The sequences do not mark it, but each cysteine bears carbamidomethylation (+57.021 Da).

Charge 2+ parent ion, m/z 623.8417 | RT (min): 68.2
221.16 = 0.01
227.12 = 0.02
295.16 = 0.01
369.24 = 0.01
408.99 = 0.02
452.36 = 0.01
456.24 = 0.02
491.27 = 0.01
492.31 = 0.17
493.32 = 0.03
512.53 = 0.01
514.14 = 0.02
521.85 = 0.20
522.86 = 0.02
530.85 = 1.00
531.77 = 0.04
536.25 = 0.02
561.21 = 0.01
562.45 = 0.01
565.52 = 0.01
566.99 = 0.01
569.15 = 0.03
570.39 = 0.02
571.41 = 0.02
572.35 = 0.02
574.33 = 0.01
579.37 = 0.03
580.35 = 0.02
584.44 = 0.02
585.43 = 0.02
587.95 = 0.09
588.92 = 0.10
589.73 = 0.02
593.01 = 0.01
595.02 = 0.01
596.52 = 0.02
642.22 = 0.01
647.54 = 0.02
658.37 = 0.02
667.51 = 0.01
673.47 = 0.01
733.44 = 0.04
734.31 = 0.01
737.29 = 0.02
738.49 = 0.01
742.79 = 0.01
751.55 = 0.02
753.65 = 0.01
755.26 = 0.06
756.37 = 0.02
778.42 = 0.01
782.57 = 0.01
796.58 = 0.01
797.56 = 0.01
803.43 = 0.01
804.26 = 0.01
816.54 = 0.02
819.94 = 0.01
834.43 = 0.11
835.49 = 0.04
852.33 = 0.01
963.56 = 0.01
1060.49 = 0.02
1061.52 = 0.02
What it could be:
* GEPETQLPLTR[Label:13C(6)] [99%]
Elemental formula: C47[13C]6H89N15O19 | Calculated monoisotopic mass: 1245.6660 Da | Mass error: +2.2 ppm | Intensity explained: 65% | Cleavages seen: 4 of 10 | Precursor neutral mass: 1245.669 Da | Stretches of unproven order: G1-E2, P3-E4, Q6-L7, P8-R11
Interpreted peaks: 492.31 = y4 | 493.32 = y4 13C | 521.85 = y9-H2O 2+ | 530.85 = y9 2+ | 733.44 = y6 | 734.31 = y6 13C | 737.29 = b7-H2O | 738.49 = b7-H2O 13C | 755.26 = b7 | 756.37 = b7 13C | 816.54 = y7-H2O | 834.43 = y7 | 835.49 = y7 13C | 1060.49 = y9 | 1061.52 = y9 13C

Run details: The material is from Homo sapiens. The sample: strain: RPE-1; material: cell lysate; extract: GFP nanotrap immunoprecipitation; silac channels: GFP (light), GFP-SNX3 (medium), GFP-SNX12 (heavy). Digested with trypsin. MS instrument: LTQ Orbitrap Velos | fragmentation: CID. Expect fragment mass errors of up to 0.5 m/z.